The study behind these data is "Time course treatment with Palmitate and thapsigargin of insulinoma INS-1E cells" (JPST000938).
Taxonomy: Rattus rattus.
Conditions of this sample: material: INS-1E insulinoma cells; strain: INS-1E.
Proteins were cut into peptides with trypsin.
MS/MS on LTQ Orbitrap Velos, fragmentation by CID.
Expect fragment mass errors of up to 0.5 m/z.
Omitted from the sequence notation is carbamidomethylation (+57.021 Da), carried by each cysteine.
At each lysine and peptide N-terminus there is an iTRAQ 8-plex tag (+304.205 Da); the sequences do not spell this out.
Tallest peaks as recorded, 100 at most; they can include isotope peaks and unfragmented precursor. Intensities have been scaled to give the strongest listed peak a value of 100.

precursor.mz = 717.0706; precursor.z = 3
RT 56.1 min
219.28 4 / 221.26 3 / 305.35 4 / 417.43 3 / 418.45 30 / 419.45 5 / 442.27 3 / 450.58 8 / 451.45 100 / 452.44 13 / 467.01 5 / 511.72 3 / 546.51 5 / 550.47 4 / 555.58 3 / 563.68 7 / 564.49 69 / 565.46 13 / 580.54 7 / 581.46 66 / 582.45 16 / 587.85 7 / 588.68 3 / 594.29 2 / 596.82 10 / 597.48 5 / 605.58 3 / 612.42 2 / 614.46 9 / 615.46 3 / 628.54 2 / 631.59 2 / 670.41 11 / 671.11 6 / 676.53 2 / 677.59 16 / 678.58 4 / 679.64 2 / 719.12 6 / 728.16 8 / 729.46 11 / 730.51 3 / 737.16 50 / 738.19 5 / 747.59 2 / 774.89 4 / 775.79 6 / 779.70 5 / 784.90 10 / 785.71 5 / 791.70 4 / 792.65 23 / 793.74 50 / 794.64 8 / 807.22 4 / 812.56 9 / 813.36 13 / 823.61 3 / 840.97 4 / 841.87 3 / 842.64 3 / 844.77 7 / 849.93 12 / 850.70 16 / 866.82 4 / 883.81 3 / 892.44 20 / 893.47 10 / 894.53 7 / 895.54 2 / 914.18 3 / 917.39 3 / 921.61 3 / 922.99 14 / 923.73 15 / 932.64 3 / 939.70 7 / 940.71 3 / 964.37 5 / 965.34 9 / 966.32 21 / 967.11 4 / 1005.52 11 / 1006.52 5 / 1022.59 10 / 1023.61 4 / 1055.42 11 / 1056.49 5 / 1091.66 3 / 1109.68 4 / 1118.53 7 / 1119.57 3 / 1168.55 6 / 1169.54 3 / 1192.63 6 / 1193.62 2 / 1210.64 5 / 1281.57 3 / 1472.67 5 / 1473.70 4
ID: LYPTDQSTFDLLK (high, 99%)
PTMs: only the fixed ones | Chemical formula: C85[13C]14H157N21[15N]2O29 | Calculated mass: 2148.1928 Da | Intensity explained: 56% | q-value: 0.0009 | Order not shown by the fragments: P3-T4
Identified fragments: 418.45 = b1+, 419.45 = b1+ 13C, 451.45 = y1+, 452.44 = y1+ 13C, 564.49 = y2+, 565.46 = y2+ 13C, 581.46 = b2+, 582.45 = b2+ 13C, 596.82 = b8-H2O++, 628.54 = y8++, 670.41 = b9-H2O++, 677.59 = y3+, 737.16 = b10++, 779.70 = b4+, 784.90 = y11++ or b11-H2O++, 792.65 = y4+, 793.74 = b11++, 849.93 = b12++, 921.61 = y5-H2O+, 939.70 = y5+, 940.71 = y5+ 13C, 1022.59 = b6+, 1023.61 = b6+ 13C, 1091.66 = b7-H2O+, 1109.68 = b7+, 1210.64 = b8+